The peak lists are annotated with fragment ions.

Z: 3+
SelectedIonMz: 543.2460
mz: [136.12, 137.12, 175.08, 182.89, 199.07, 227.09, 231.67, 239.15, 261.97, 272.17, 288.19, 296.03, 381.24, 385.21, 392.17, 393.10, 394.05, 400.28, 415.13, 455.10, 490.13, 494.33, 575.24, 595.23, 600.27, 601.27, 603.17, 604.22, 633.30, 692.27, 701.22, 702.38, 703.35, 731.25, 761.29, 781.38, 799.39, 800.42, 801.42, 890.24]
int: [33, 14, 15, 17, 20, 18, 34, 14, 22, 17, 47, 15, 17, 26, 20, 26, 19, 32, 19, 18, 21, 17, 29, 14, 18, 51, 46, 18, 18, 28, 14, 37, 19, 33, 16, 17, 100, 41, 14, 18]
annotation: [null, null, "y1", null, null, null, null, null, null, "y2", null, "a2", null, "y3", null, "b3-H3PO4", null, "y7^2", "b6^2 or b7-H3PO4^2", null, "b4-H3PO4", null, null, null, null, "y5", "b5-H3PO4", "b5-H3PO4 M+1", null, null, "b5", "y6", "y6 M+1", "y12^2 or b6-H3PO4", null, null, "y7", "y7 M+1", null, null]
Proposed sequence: S[Phospho]RS[Phospho]PLQPTSEIPR
Confidence: 0.99
Calculated mass: 1626.7168 Da
Mass error: -0.4 ppm
Share of listed intensity explained: 52%
Bond coverage: 7 of 12
Precursor neutral mass: 1626.716 Da
Order taken from the database: S1-L5, S9-E10

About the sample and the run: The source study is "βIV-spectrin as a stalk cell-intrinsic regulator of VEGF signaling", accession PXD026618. The biological source of the sample is Mus musculus. Instrument for these spectra: Orbitrap Fusion Lumos. MS2 resolution: low (0.5 m/z tolerance).